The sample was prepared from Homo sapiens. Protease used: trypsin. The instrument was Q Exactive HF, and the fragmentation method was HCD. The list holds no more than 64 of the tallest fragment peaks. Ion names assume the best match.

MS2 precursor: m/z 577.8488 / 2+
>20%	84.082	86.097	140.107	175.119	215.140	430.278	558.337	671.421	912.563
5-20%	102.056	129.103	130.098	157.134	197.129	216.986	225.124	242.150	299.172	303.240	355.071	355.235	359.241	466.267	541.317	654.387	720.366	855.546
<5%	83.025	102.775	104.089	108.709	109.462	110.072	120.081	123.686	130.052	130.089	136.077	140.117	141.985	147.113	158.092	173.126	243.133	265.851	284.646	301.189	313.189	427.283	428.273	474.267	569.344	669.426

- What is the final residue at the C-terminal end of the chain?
  Arginine [R].

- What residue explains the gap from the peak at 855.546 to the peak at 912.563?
  Between the peaks lies a gap of 57.017, matching glycine (G), for which the residue mass is 57.021.

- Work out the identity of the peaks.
  175.119 -> y(1) +R | 359.241 -> y(2) +K[Propionyl] | 430.278 -> y(3) +A | 558.337 -> y(4) +Q | 671.421 -> y(5) +L | 855.546 -> y(6) +K[Propionyl] | 428.273 -> y(6)^2+ | 912.563 -> y(7) +G | 243.133 -> b(2) +EL | 158.092 -> y(1)-17 | 225.124 -> b(2)-18 | 466.267 -> b(4)-18 | 102.056 -> a(1) | 215.140 -> a(2) | 242.150 -> int GK[Propionyl] | 313.189 -> int LQA | 355.235 -> int LGK[Propionyl] | 86.097 -> imm L/I

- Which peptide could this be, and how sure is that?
  ELGK[Propionyl]LQAK[Propionyl]R - 90%

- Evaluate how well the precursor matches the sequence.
  We calculate m/z 577.8482, so the error is +1.0 ppm.

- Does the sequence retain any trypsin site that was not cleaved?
  It has none.